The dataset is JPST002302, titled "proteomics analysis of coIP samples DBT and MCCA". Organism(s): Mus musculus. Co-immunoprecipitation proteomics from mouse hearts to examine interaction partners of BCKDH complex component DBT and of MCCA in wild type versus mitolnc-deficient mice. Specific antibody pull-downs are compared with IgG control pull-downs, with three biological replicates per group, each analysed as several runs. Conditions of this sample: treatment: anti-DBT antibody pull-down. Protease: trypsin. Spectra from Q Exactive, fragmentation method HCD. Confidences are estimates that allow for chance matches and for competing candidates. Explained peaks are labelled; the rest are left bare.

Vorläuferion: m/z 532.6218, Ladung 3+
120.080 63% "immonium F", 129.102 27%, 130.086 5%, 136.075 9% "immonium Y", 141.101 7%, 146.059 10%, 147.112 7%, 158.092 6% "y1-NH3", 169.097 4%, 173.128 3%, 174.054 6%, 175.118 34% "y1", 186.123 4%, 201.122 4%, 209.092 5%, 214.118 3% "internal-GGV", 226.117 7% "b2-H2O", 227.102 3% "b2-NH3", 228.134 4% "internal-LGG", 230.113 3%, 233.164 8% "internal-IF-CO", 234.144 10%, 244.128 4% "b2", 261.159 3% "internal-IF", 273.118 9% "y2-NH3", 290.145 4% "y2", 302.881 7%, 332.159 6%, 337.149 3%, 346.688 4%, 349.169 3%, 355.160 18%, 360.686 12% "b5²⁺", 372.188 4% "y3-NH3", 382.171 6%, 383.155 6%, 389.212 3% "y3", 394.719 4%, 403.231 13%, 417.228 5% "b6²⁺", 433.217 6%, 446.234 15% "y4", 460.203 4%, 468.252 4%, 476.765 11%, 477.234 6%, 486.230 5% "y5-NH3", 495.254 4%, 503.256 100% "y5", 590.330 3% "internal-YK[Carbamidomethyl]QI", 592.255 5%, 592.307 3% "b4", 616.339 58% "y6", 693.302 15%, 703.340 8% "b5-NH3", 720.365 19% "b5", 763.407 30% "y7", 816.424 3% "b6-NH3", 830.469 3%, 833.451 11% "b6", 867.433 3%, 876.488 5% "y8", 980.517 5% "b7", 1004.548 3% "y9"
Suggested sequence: DKYK[Carbamidomethyl]QIFLGGVDR [more likely than not]
Measured neutral mass: 1594.844 Da